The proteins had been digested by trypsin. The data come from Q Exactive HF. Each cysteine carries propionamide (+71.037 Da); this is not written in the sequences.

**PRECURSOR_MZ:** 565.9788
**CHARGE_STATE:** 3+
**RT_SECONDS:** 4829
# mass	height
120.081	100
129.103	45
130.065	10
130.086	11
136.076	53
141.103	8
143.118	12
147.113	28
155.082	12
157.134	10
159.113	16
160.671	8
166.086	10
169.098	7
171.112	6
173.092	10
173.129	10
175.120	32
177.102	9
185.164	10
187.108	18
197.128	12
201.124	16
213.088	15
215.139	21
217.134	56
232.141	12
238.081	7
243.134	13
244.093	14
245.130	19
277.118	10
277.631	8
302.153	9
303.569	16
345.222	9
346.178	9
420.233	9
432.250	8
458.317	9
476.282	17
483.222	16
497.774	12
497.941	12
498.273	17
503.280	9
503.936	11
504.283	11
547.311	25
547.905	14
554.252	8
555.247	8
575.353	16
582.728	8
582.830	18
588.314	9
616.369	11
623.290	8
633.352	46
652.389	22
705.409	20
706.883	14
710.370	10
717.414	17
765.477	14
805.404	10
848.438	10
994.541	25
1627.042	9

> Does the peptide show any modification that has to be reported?
The answer is no.

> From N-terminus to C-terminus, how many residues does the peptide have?
Length: 16 residues.

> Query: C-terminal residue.
It is arginine (R).

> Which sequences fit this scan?
1) VSPFTAVNDLGHLLGR (99%)

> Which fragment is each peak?
175.120 y1
232.141 y2
345.222 y3
652.389 y6
765.477 y7
994.541 y9
497.774 y9(2+)
547.311 y10(2+)
582.830 y11(2+)
633.352 y12(2+)
706.883 y13(2+)
187.108 b2
169.098 b2-H2O
159.113 a2
346.178 internal PFT
120.081 Imm-F